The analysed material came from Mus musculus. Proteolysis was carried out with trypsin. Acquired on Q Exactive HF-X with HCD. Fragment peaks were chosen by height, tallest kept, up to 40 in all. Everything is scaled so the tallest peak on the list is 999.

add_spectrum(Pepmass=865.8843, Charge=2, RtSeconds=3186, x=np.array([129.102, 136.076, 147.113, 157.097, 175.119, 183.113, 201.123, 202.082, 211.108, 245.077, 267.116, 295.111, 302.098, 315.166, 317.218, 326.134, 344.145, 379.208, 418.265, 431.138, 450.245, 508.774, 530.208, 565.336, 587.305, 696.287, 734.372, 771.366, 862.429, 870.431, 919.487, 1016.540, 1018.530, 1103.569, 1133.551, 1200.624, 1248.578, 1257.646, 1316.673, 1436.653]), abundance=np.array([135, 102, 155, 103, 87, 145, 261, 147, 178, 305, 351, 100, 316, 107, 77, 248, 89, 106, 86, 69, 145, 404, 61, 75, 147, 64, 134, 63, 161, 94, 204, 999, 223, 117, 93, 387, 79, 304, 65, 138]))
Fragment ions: 175.119 y1, 379.208 y3, 450.245 y4, 587.305 y5, 734.372 y6, 862.429 y7, 1018.530 y9, 1133.551 y10, 1248.578 y11, 1436.653 y13, 295.111 b2, 267.116 a2, 136.076 imm. Y
Best match: MYSTDDGVQFHAFGR
Estimated confidence: very strong, 99%
Next best: none in contention
Molecular formula: C76H107N21O24S
Monoisotopic mass: 1729.7519 Da
Error: +1.3 ppm
Intensity explained: 26%
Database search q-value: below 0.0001
Order not shown by the fragments: M1-Y2, S3-T4, G7-V8, F13-G14